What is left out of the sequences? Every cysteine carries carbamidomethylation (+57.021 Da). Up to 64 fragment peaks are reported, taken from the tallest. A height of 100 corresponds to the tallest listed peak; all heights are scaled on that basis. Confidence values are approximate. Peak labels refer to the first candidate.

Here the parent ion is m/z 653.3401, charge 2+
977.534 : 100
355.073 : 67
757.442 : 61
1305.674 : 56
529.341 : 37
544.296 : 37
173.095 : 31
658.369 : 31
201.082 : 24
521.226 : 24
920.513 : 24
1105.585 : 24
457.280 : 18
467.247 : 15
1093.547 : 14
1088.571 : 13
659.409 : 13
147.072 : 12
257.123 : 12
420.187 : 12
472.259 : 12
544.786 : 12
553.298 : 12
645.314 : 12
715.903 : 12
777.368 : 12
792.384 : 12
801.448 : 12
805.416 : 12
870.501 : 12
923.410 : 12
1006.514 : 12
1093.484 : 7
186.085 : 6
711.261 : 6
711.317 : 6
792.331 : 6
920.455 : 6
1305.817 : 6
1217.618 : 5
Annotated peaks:
  529.34 y5
  658.37 y6
  757.44 y7
  920.51 y8
  977.53 y9
  1105.59 y10
  553.30 y10++
  1088.57 y10-NH3
  544.30 y10-H2O++
  544.79 y10-NH3++
  1217.62 y11-NH3
  173.10 a2
  1305.67 parent
  186.09 int QG
Leading candidate: AEQGYVEPSVVK (0.99)
Modified residues: none
Molecular formula: C58H92N14O20
Precursor mass error: +3.4 ppm
Order not shown by the fragments: A1-E2, P8-K12

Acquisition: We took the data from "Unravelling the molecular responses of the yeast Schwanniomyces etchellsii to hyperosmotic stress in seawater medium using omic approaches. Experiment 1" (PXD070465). Sample conditions: organism: Schwanniomyces etchellsii; strain: CECT 11406; material: yeast cells. Protease: trypsin. Data acquired on TripleTOF 6600+.